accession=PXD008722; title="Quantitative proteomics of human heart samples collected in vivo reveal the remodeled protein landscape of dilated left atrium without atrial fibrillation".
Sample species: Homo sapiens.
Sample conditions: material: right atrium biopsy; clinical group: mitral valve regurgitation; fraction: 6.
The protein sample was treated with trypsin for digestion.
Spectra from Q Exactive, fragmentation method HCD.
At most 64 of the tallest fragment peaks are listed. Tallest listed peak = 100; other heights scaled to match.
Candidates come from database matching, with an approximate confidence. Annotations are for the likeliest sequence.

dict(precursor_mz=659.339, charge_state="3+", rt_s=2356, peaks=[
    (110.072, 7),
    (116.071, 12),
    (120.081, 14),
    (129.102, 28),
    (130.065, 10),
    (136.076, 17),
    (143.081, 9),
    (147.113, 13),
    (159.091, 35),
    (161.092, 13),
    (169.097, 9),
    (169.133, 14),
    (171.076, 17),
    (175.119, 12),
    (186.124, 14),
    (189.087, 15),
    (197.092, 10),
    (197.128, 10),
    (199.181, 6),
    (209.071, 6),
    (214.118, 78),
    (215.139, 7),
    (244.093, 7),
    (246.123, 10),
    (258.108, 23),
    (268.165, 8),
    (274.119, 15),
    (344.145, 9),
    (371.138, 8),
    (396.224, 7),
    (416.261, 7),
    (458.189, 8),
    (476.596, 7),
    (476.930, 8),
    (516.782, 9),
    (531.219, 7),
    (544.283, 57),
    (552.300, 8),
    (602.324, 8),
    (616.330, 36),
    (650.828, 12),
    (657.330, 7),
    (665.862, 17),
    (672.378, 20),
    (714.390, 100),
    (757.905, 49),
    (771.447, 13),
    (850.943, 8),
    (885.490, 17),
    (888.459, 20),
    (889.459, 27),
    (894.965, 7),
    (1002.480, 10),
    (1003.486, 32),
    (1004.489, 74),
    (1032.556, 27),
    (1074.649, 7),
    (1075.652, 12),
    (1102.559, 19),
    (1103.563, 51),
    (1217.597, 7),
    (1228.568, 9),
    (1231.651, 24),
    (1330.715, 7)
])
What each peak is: 175.119 -> y1 +R, 544.283 -> y5, 672.378 -> y6 +K, 771.447 -> y7 +V, 885.490 -> y8 +N, 1032.556 -> y9 +F, 516.782 -> y9++, 552.300 -> y10++ +A, 1231.651 -> y12 +GA, 616.330 -> y12++, 1330.715 -> y13 +V, 665.862 -> y13++, 714.390 -> y14++ +P, 757.905 -> y15++ +S, 850.943 -> y16++ +W, 189.087 -> b2 +ST, 171.076 -> b2-H2O, 258.108 -> b3-H2O, 531.219 -> b5-H2O, 161.092 -> a2, 143.081 -> internal AA, 169.133 -> internal PV-CO, 186.124 -> internal NV-CO, 197.128 -> internal PV, 214.118 -> internal NV, 246.123 -> internal SW-CO, 274.119 -> internal SW, 396.224 -> internal PVGAA, 120.081 -> immonium F, 159.091 -> immonium W
Putative peptide: STSWSPVGAAFNVKPQGSR [secure]
PTMs: none | Formula: C87H134N26O27 | Intensity explained: 58% | Backbone bonds with an ion: 13 of 18 | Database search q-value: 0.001 | From protein: Mitochondrial intermediate peptidase (MIPEP, Q99797) | Species: Homo sapiens | Stretches of unproven order: S1-T2, G8-A9, P15-S18